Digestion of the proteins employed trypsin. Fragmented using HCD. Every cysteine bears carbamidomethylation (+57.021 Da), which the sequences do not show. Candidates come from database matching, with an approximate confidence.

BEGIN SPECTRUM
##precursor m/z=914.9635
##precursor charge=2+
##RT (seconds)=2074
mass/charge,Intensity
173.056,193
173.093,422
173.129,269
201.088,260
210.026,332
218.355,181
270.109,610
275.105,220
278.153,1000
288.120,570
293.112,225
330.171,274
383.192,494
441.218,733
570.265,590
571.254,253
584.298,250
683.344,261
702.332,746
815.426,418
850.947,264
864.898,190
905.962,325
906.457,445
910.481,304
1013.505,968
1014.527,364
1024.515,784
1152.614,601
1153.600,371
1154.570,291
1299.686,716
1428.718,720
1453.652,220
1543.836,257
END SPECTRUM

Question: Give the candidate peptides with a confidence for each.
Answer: EASLEFKNNLLEYMK (very strong)

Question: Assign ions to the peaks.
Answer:
- a(2), 173.093
- b(2), 201.088
- b(3)-H2O, 270.109
- int. EY-H2O, 275.105
- y(2), 278.153
- b(3), 288.120
- int. EY, 293.112
- b(4)-H2O, 383.192
- y(3), 441.218
- y(4), 570.265
- y(5), 683.344
- prec-H2O 2+, 905.962
- prec-NH3 2+, 906.457
- y(7), 910.481
- y(8), 1024.515
- y(9), 1152.614
- y(10), 1299.686
- y(11), 1428.718

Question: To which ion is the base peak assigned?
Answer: The peak at m/z 278.153 comes from y(2), that is, the last 2 residues (MK), charge 1+.